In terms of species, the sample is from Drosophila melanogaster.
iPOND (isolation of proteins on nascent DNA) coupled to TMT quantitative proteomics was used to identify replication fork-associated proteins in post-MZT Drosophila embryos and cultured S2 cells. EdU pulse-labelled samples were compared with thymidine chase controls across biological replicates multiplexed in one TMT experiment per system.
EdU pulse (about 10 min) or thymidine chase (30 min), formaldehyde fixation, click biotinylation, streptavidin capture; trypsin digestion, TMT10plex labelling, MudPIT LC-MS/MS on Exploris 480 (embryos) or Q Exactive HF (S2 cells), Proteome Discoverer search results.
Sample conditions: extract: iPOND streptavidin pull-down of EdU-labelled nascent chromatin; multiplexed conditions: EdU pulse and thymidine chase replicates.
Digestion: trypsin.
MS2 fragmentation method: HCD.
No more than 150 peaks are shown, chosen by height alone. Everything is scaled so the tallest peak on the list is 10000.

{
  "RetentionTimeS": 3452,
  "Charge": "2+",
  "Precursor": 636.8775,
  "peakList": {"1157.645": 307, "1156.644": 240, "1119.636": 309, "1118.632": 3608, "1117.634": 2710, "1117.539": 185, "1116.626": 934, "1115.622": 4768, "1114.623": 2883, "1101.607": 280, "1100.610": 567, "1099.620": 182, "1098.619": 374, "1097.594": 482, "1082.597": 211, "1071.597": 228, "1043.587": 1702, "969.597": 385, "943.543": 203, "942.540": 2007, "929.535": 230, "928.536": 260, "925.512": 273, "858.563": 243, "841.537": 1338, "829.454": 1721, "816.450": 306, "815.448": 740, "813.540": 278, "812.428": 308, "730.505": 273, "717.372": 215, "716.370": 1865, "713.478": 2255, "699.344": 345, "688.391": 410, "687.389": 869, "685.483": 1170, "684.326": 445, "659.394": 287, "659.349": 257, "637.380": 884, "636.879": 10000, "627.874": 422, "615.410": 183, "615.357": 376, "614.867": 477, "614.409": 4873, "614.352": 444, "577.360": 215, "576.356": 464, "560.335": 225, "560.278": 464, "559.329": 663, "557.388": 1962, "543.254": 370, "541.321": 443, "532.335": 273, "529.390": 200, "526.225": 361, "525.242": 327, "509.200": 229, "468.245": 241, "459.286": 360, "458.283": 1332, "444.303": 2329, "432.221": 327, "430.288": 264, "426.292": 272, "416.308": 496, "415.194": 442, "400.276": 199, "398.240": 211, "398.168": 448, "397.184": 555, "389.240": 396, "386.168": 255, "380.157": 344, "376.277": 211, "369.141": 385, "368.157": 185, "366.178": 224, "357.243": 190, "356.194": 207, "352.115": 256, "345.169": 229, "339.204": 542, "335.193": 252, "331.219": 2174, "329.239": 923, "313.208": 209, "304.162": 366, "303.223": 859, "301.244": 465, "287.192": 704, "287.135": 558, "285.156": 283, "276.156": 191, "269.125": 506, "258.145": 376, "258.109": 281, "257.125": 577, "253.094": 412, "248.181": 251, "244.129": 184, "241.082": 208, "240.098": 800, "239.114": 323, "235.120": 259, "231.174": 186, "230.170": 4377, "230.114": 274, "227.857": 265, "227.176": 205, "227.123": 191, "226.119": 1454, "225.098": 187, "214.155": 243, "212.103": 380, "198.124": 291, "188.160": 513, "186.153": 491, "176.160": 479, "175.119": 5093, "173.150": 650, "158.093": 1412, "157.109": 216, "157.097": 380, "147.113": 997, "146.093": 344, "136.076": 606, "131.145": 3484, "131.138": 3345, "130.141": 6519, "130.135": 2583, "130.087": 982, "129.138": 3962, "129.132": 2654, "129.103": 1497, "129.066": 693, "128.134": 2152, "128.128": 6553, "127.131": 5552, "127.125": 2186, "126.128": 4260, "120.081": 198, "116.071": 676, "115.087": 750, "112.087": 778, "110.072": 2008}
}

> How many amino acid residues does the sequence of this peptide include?
Peptide length = 9 residues.

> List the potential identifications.
1. [+229.1629]-TLLGVQQER (0.99)

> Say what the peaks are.
Imm-R-17 112.087, reporter ion 126.128, reporter ion 127.125, reporter ion 127.131, reporter ion 128.128, reporter ion 128.134, reporter ion 129.132, reporter ion 129.138, reporter ion 130.135, reporter ion 130.141, reporter ion 131.138, reporter ion 131.145, y1-18 157.109, y1-17 158.093, y1 175.119, tag ion 230.170, tag ion 13C 231.174, int(GVQ) 285.156, y2-17 287.135, a1 303.223, y2 304.162, b1 331.219, int(VQQ) 356.194, int(QQE-18) 368.157, int(QQE) 386.168, int(LGVQ) 398.240, y3-17 415.194, a2 416.308, b2-18 426.292, y3 432.221, b2 444.303, a3 529.390, y4-17 543.254, b3 557.388, y4 560.278, b4 614.409, b4 13C 615.410, parent-18^2+ 627.874, parent^2+ 636.879, parent^2+ 13C 637.380, y5 659.349, a5 685.483, y6-17 699.344, b5 713.478, y6 716.370, y6 13C 717.372, y7-17 812.428, a6 813.540, y7 829.454, b6 841.537, y8-17 925.512, y8 942.540, y8 13C 943.543, b7 969.597

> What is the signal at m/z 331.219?
m/z 331.219 is identified as b1, representing the first residue (T), charge 1+.

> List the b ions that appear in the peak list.
b1, b2, b3, b4, b5, b6 and b7.

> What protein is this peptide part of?
Eukaryotic translation initiation factor 4 gamma 2 (dNAT1, Q5KTT4), residues 1045 to 1053; number of other genes with the same peptide: 2.